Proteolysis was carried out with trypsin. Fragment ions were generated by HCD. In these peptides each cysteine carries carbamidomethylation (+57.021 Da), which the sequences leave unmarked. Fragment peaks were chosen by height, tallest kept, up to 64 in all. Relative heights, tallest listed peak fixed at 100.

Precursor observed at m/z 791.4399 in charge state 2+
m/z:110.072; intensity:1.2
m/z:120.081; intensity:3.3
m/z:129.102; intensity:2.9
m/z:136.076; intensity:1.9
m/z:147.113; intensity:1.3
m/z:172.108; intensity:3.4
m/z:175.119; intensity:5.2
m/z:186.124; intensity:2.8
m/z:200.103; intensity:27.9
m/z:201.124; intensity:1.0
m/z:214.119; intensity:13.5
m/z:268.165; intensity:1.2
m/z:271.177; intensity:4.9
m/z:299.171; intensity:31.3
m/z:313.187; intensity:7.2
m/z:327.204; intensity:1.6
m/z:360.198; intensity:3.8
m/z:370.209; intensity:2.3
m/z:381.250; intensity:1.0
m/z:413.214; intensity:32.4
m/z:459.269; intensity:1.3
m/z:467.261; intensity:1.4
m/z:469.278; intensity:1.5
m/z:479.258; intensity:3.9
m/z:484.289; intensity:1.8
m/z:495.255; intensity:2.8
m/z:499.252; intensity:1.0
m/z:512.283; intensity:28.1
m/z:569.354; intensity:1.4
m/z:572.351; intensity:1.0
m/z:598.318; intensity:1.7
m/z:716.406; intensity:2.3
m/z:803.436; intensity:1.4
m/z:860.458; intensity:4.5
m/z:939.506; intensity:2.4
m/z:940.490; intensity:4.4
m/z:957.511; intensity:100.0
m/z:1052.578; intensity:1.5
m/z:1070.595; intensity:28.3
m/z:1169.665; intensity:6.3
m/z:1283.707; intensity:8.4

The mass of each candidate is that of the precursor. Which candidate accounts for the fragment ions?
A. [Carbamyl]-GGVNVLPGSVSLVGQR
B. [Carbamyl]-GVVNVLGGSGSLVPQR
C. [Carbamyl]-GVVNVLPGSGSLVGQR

Best fit: C
How many b and y ions does each candidate match? 4 for A, 10 for B and 16 for C.

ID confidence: very high, 99%
Assignments:
- y1, 175.12
- y3, 360.20
- y4, 459.27
- y5, 572.35
- y7, 716.41
- y8, 803.44
- y9, 860.46
- y10, 957.51
- y10²⁺, 479.26
- y11, 1070.60
- y12, 1169.67
- y13, 1283.71
- b2, 200.10
- b3, 299.17
- b4, 413.21
- b5, 512.28
- y10-H2O, 939.51
- y10-NH3, 940.49
- y11-H2O, 1052.58
- b5-NH3, 495.26
- a2, 172.11
- a3, 271.18
- a5, 484.29
- VN-CO internal, 186.12
- SL internal, 201.12
- VN internal, 214.12
- LPG internal, 268.17
- VVN internal, 313.19
- NVL internal, 327.20
- PGSGSL internal, 499.25